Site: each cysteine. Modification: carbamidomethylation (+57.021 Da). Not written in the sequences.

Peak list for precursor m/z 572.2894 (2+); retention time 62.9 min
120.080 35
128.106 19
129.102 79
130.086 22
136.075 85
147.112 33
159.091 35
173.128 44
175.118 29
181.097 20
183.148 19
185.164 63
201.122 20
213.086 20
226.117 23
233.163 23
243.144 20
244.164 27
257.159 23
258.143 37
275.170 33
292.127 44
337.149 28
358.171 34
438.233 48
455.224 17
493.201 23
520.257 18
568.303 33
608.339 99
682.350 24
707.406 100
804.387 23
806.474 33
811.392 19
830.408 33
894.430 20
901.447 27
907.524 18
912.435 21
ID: IFYQIMSNK (confidence 25%) or KNCSSHVRR (confidence 5%)
Neutral mass: 1142.564 Da
Assignments for the first candidate: 147.112: y1, 129.102: y1-H2O, 130.086: y1-NH3, 243.144: y2-H2O, 233.163: a2, 120.080: immonium F, 136.075: immonium Y

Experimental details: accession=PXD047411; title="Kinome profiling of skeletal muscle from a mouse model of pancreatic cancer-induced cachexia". Sample origin: Mus musculus. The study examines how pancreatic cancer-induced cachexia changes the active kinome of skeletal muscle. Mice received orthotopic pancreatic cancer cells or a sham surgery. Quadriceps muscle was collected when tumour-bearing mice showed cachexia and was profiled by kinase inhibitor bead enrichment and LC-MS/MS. Sample conditions: strain: C57BL/6J; material: quadriceps muscle; extract: multiplexed kinase inhibitor bead enrichment. Cleavage enzyme: trypsin. The spectra come from Q Exactive HF, and fragmentation was by HCD.